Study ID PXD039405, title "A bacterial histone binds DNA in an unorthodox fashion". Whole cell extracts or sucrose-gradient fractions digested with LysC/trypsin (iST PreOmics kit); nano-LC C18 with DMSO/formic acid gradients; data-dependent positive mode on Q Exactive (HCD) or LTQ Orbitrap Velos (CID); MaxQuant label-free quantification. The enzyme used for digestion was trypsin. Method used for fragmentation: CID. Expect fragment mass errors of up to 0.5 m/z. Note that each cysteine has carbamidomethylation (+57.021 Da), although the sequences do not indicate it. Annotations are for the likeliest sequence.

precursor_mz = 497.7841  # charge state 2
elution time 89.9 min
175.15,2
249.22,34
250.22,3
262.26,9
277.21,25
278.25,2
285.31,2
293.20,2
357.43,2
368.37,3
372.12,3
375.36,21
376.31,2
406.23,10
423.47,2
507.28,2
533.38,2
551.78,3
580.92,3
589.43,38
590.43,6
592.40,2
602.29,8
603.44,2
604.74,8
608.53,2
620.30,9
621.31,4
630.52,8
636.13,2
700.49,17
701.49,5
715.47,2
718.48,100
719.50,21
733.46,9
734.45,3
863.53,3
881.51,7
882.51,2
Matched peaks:
175.15,y_1+ +R
262.26,y_2+ +S
375.36,y_3+ +L
589.43,y_5+ +TL
718.48,y_6+ +E
881.51,y_7+ +Y
277.21,b_2+ +LY
406.23,b_3+ +E
507.28,b_4+ +T
620.30,b_5+ +L
733.46,b_6+ +L
700.49,y_6-H2O+
863.53,y_7-H2O+
602.29,b_5-H2O+
715.47,b_6-H2O+
249.22,a_2+
592.40,a_5+
376.31,y_3+ iso1
590.43,y_5+ iso1
603.44,b_5-H2O+ iso1
621.31,b_5+ iso1
719.50,y_6+ iso1
734.45,b_6+ iso1
882.51,y_7+ iso1
Matches:
1) LYETLLSR [confident]
Formula: C45H75N11O14 | Explained intensity: 87% | Cleavages seen: 7 of 7 | Residues the ladder does not order: none